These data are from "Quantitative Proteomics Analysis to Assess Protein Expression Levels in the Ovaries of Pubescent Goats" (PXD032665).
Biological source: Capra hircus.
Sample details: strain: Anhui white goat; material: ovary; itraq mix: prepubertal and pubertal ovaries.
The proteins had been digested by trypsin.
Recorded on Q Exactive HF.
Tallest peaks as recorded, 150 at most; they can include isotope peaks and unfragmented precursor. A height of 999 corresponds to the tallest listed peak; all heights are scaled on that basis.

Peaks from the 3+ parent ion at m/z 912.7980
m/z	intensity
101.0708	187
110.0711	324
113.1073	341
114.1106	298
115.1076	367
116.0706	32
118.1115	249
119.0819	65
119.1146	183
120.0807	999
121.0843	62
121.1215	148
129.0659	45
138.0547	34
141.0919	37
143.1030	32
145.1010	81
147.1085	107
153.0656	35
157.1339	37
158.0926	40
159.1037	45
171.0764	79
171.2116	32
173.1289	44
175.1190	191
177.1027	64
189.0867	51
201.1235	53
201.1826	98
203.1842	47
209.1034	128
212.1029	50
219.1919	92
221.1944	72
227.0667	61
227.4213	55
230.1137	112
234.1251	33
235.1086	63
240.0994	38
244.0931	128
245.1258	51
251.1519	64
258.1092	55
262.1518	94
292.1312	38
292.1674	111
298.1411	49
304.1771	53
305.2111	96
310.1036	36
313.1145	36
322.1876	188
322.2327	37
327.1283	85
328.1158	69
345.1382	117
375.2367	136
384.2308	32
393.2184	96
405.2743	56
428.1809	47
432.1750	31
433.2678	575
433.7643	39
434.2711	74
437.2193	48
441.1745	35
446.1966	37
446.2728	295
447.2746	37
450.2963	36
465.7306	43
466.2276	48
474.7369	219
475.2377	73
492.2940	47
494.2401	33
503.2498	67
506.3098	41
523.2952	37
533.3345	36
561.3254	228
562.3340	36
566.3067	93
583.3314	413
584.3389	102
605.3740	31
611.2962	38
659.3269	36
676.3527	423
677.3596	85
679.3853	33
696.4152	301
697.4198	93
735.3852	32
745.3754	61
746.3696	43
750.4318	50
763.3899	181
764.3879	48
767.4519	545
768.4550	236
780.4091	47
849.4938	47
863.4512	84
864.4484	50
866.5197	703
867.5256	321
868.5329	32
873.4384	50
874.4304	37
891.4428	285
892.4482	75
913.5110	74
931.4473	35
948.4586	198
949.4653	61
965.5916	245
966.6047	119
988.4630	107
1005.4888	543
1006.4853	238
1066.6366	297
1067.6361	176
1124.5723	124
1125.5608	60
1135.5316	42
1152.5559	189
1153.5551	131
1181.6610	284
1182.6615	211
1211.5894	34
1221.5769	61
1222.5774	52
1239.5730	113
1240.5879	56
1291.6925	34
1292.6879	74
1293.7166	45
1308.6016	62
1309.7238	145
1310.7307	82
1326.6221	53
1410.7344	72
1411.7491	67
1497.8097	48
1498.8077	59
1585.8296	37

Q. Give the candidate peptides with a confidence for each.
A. {"[+304.2054]-QQN[+0.9840]SQGGFSSTQDTVVALHALSR": "99%"}

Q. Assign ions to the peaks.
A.
  175.1190 y1
  262.1518 y2
  375.2367 y3
  446.2728 y4
  583.3314 y5
  292.1674 y5^2+
  696.4152 y6
  767.4519 y7
  384.2308 y7^2+
  866.5197 y8
  965.5916 y9
  1066.6366 y10
  1181.6610 y11
  1309.7238 y12
  1497.8097 y14
  433.2678 b1
  561.3254 b2
  676.3527 b3
  763.3899 b4
  891.4428 b5
  948.4586 b6
  1005.4888 b7
  1152.5559 b8
  1326.6221 b10
  158.0926 y1-17
  245.1258 y2-17
  566.3067 y5-17
  679.3853 y6-17
  750.4318 y7-17
  849.4938 y8-17
  1292.6879 y12-17
  659.3269 b3-17
  745.3754 b4-18
  746.3696 b4-17
  873.4384 b5-18
  874.4304 b5-17
  931.4473 b6-17
  988.4630 b7-17
  1135.5316 b8-17
  1221.5769 b9-18
  1308.6016 b10-18
  405.2743 a1
  533.3345 a2
  863.4512 a5
  171.0764 int. ST-18
  173.1289 int. TV-28
  189.0867 int. ST
  201.1235 int. TV
  209.1034 int. HA
  212.1029 int. TQ-18
  230.1137 int. TQ
  235.1086 int. FS
  244.0931 int. QN[+0.9840]
  251.1519 int. LH
  292.1312 int. GFS
  322.1876 int. ALH
  327.1283 int. TQD-18
  345.1382 int. TQD
  432.1750 int. STQD
  101.0708 Q immonium
  110.0711 H immonium
  305.2111 intact tag
  113.1073 reporter
  114.1106 reporter
  115.1076 reporter
  118.1115 reporter
  119.1146 reporter
  121.1215 reporter
  434.2711 b1 iso1
  447.2746 y4 iso1
  562.3340 b2 iso1
  584.3389 y5 iso1
  677.3596 b3 iso1
  697.4198 y6 iso1
  764.3879 b4 iso1
  768.4550 y7 iso1
  864.4484 a5 iso1
  867.5256 y8 iso1
  868.5329 y8 iso2
  892.4482 b5 iso1
  949.4653 b6 iso1
  1006.4853 b7 iso1
  1067.6361 y10 iso1
  1153.5551 b8 iso1
  1182.6615 y11 iso1
  1222.5774 b9-18 iso1
  1310.7307 y12 iso1
  1498.8077 y14 iso1

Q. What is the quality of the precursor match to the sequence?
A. Compared with the calculated m/z (912.8000), the error amounts to -2.2 ppm.

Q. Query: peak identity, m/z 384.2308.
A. m/z 384.2308 is identified as y7^2+, representing the last 7 residues (ALHALSR), charge 2+.